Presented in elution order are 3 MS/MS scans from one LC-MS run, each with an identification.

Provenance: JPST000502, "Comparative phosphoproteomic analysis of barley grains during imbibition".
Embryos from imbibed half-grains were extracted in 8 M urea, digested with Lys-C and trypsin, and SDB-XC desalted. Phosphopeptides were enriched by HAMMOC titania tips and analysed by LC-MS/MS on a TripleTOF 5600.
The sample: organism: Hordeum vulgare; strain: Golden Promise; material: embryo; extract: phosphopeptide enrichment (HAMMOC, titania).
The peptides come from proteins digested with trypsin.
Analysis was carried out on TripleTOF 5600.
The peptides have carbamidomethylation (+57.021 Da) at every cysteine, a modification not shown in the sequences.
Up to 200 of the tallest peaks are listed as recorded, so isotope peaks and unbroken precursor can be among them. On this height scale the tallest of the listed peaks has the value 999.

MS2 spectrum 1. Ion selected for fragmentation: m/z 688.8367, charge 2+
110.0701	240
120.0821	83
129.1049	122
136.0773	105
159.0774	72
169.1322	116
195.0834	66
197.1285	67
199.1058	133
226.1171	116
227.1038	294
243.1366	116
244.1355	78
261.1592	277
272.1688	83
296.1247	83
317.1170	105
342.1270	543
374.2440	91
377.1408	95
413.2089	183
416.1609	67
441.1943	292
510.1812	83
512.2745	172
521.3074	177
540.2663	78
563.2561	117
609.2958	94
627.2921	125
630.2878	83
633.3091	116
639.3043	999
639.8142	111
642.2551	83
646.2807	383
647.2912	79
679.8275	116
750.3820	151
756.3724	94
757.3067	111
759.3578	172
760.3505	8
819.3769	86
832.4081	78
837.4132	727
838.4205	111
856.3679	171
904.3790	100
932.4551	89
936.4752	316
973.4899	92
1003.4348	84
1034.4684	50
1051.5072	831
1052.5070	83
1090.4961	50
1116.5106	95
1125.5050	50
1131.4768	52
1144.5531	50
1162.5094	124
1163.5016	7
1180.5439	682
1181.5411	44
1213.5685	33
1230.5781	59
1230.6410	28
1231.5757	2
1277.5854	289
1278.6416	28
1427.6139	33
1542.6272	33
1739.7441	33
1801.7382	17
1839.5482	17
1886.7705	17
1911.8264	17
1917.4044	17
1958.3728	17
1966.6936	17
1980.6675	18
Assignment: VPEDVSNDFLNK
Posterior probability: 0.99
Ion assignments:
| m/z | ion |
|---|---|
| 120.0821 | imm(F) |
| 169.1322 | a2 |
| 197.1285 | b2 |
| 199.1058 | internal-PE-CO |
| 227.1038 | internal-PE |
| 261.1592 | y2 |
| 342.1270 | internal-PED |
| 374.2440 | y3 |
| 441.1943 | b4 |
| 512.2745 | a5 |
| 521.3074 | y4 |
| 540.2663 | b5 |
| 609.2958 | b6-H2O |
| 627.2921 | b6 |
| 630.2878 | y11-H2O++ |
| 639.3043 | y11++ |
| 679.8275 | p-H2O++ |
| 750.3820 | y6 |
| 837.4132 | y7 |
| 838.4205 | y7 M+1 |
| 856.3679 | b8 |
| 936.4752 | y8 |
| 1003.4348 | b9 |
| 1034.4684 | y9-NH3 |
| 1051.5072 | y9 |
| 1052.5070 | y9 M+1 |
| 1116.5106 | b10 |
| 1180.5439 | y10 |
| 1181.5411 | y10 M+1 |
| 1230.5781 | b11 |
| 1231.5757 | b11 M+1 |
| 1277.5854 | y11 |

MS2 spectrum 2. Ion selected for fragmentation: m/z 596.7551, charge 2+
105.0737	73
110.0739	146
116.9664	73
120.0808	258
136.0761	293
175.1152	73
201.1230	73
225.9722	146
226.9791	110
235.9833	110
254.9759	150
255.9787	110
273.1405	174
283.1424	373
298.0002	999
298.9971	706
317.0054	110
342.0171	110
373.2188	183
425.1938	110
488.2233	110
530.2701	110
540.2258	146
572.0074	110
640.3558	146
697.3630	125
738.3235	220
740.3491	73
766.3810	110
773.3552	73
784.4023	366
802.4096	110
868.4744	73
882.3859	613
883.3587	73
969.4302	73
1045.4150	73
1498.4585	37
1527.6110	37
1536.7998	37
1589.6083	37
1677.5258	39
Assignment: FYSGPTS(ph)PTR
Posterior probability: 0.95
Ion assignments:
| m/z | ion |
|---|---|
| 120.0808 | imm(F) |
| 136.0761 | imm(Y) |
| 283.1424 | a2 |
| 373.2188 | y3 |
| 540.2258 | y4 |
| 640.3558 | y6-H3PO4 |
| 697.3630 | y7-H3PO4 |
| 738.3235 | y6 |
| 784.4023 | y8-H3PO4 |
| 882.3859 | y8 |
| 1045.4150 | y9 |

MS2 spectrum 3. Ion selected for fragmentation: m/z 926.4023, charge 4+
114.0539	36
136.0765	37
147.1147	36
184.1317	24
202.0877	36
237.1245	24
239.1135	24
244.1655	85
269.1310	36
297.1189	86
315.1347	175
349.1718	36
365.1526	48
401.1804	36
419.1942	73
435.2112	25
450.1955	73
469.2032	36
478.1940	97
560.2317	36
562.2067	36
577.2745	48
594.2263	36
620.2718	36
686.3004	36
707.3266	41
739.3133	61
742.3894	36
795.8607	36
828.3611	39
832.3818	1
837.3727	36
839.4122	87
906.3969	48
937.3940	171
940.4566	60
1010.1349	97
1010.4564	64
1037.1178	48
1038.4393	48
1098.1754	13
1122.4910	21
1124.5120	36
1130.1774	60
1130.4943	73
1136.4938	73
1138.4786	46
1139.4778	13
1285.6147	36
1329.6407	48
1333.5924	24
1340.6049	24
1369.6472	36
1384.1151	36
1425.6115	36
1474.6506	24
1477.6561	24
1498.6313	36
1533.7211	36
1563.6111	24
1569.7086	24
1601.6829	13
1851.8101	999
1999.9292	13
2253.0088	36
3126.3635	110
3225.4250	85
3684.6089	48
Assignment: (ac)-ASNYVDTTGEEGRFHTHGHHSNSTTPTGEAAS(ph)PK
Posterior probability: 0.90
Ion assignments:
| m/z | ion |
|---|---|
| 114.0539 | b1 |
| 136.0765 | imm(Y) |
| 147.1147 | y1 |
| 244.1655 | y2 |
| 297.1189 | b3-H2O |
| 315.1347 | b3 |
| 469.2032 | y9++ |
| 478.1940 | b4 |
| 560.2317 | b5-NH3 |
| 577.2745 | b5 |
| 739.3133 | y7 |
| 742.3894 | y8-H3PO4 |
| 839.4122 | y9-H3PO4 |
| 937.3940 | y9 |
| 940.4566 | y10-H3PO4 |
| 1038.4393 | y10 |
| 1122.4910 | y11-NH3 |
| 1130.1774 | y31+++ |
| 1138.4786 | b20++ |
| 1329.6407 | y14-H3PO4 |
| 1340.6049 | y13 |
| 1569.7086 | b14 |
| 1851.8101 | p++ |
| 3126.3635 | y29 |
| 3225.4250 | y30 |